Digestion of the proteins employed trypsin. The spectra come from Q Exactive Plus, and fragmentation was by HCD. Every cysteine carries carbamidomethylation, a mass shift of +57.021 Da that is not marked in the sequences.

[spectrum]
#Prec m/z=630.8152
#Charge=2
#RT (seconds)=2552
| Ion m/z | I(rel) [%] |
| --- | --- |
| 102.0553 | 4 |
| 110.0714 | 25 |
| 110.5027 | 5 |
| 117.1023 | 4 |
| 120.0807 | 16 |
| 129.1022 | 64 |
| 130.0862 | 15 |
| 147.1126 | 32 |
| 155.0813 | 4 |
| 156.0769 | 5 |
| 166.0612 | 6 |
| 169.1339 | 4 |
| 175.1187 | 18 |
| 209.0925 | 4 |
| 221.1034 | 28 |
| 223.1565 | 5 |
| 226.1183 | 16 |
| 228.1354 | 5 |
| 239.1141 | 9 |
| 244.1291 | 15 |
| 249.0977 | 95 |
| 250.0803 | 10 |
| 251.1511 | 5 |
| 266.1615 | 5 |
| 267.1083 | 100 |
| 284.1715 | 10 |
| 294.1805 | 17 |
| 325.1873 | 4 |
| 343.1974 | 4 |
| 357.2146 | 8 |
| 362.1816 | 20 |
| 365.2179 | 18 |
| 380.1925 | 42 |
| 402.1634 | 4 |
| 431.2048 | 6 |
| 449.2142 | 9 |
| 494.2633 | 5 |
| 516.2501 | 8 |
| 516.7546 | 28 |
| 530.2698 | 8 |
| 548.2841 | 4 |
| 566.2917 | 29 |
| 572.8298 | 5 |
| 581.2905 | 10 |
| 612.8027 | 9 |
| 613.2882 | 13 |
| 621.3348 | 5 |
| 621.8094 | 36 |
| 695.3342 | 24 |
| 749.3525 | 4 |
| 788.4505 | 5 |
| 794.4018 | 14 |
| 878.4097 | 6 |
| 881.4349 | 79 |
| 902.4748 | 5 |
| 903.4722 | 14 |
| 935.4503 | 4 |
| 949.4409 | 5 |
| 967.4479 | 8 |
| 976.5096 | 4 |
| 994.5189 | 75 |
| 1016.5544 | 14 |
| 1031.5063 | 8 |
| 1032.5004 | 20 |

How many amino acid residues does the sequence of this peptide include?
11 amino acid residues.

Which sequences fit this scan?
EHLSVNSEAFK
Reliability: 99%
Alternative assignments: -

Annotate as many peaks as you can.
y1 (147.1126); y2 (294.1805); y3 (365.2179); y4 (494.2633); y5 (581.2905); y6 (695.3342); y7 (794.4018); y8 (881.4349); y9 (994.5189); b2 (267.1083); b3 (380.1925); b5 (566.2917); b9 (967.4479); y1-H2O (129.1022); y1-NH3 (130.0862); y9-H2O (976.5096); b2-H2O (249.0977); b3-H2O (362.1816); b4-H2O (449.2142); b5-H2O (548.2841); b7-H2O (749.3525); b9-H2O (949.4409); a1 (102.0553); a2 (239.1141); parent-H2O++ (621.8094); int HL-CO (223.1565); int HL (251.1511); int NSEA (402.1634); H immonium (110.0714); F immonium (120.0807)

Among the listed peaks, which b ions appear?
b2, b3, b5 and b9.

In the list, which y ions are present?
y1, y2, y3, y4, y5, y6, y7, y8 and y9.

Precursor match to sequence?
Since the calculated m/z is 630.8146, the error works out to +1.0 ppm.